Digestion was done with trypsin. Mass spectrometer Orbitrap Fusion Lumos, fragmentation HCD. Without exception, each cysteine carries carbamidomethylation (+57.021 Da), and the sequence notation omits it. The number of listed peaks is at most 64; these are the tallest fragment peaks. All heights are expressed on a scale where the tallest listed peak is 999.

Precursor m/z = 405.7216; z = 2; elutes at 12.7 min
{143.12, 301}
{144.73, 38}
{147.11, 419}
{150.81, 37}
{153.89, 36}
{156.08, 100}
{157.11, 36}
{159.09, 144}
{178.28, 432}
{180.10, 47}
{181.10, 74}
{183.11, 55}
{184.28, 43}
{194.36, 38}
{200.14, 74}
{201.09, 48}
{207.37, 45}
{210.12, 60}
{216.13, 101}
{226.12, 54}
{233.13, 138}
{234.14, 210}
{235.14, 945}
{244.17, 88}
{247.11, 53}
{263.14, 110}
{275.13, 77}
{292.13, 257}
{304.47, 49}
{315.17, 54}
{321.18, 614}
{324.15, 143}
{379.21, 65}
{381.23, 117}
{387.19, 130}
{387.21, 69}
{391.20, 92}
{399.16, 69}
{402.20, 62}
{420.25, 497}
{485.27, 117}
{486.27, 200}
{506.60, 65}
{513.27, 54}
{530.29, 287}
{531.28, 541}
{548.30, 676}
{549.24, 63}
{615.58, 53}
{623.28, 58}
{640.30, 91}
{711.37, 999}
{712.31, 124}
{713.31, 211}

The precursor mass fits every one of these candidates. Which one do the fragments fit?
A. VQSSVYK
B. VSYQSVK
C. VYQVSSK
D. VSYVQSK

C, that is, VYQVSSK. The counts of b and y ions that match are 4 for A, 2 for B, 8 for C and 3 for D.

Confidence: 0.99
Peaks accounted for: 147.11 y1; 216.13 y2-H2O; 234.14 y2; 235.14 a2; 263.14 b2; 292.13 internal-YQ; 315.17 internal-QVS; 321.18 y3; 391.20 b3; 402.20 internal-QVSS; 420.25 y4; 530.29 y5-H2O; 531.28 y5-NH3; 548.30 y5; 711.37 y6